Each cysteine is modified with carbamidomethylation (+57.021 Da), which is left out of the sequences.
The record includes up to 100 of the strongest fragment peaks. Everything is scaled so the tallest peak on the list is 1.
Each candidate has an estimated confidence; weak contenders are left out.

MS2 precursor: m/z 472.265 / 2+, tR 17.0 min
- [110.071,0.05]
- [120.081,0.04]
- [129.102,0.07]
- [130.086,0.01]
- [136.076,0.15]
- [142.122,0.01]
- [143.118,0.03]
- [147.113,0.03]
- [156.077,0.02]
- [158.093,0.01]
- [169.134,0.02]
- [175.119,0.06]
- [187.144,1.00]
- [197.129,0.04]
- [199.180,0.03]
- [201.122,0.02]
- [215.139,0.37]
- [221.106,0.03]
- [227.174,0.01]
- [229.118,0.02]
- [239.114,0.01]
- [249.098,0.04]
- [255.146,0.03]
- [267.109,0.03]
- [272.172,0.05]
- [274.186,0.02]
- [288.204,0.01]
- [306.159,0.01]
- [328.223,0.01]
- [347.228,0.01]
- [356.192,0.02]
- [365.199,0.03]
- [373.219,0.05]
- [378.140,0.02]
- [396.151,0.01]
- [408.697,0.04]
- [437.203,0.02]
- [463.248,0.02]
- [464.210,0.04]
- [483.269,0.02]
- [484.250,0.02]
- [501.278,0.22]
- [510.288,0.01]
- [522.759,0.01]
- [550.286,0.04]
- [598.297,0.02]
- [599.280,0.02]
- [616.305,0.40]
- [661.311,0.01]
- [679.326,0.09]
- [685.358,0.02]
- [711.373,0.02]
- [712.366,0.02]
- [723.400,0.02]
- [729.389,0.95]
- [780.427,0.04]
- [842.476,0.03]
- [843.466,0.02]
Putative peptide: TLLDQTPR
Match confidence: 99%
Modified residues: none; Formula: C40H70N12O14; Calculated mass: 942.5134 Da; Matched intensity: 77%; Cleavages seen: 7 of 7; Precursor neutral mass: 942.515 Da
Ions assigned: 158.093 = y1-NH3 | 175.119 = y1 | 187.144 = a2 | 197.129 = b2-H2O | 199.180 = internal LL-CO | 201.122 = internal LD-CO | 215.139 = b2 | 227.174 = internal LL | 229.118 = internal LD | 255.146 = y2-NH3 | 272.172 = y2 | 328.223 = b3 | 356.192 = y3-NH3 | 365.199 = y6++ | 373.219 = y3 | 483.269 = y4-H2O | 484.250 = y4-NH3 | 501.278 = y4 | 598.297 = y5-H2O | 599.280 = y5-NH3 | 616.305 = y5 | 711.373 = y6-H2O | 712.366 = y6-NH3 | 729.389 = y6 | 842.476 = y7

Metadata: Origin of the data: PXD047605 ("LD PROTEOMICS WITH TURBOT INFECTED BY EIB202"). Organism(s): Scophthalmus maximus. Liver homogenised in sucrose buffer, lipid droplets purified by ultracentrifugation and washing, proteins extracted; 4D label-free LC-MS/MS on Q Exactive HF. The sample: material: liver lipid droplets; time: 48 hours post-injection; treatment: PBS injection (control). Proteolytic enzyme: trypsin. The spectra come from Q Exactive HF, and fragmentation was by HCD.